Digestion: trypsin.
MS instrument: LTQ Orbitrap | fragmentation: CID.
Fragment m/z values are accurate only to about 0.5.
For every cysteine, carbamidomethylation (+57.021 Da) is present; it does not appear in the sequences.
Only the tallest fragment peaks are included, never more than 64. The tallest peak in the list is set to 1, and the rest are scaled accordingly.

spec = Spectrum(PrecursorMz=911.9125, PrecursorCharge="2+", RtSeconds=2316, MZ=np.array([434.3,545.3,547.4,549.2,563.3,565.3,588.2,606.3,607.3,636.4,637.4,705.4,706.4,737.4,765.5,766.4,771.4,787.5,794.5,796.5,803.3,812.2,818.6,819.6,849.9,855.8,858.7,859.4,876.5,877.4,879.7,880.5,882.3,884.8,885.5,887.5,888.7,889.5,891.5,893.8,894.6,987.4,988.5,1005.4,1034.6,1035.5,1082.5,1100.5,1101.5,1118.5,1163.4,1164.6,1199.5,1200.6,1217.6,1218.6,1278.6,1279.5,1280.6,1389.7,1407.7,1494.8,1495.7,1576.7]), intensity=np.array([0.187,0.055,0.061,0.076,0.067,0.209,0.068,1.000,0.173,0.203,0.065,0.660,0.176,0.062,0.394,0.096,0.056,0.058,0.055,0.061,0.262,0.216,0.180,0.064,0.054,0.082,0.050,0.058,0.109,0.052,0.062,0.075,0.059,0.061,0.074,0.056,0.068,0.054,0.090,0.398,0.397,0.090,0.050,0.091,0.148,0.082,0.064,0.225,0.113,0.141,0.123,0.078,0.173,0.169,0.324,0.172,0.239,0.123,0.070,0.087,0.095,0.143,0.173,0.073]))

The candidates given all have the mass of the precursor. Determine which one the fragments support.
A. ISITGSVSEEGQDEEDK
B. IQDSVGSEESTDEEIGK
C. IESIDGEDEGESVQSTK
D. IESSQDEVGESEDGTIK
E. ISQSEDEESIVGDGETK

E
Matched b and y fragment ions: 2 for A, 2 for B, 3 for C, 6 for D and 17 for E.

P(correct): 0.99
Peaks accounted for:
y4: 434.3
b5: 545.3
y5: 549.2
y6-18: 588.2
y6: 606.3
y6 M+1: 607.3
y7: 705.4
y7 M+1: 706.4
b7-18: 771.4
y8: 818.6
y8 M+1: 819.6
y9-18: 887.5
b9-18: 987.4
b9: 1005.4
y10: 1034.6
y10 M+1: 1035.5
b10-18: 1100.5
b10: 1118.5
b11-18: 1199.5
b11: 1217.6
b11 M+1: 1218.6
y12: 1278.6
y12 M+1: 1279.5
b13: 1389.7
y13: 1407.7
y14: 1494.8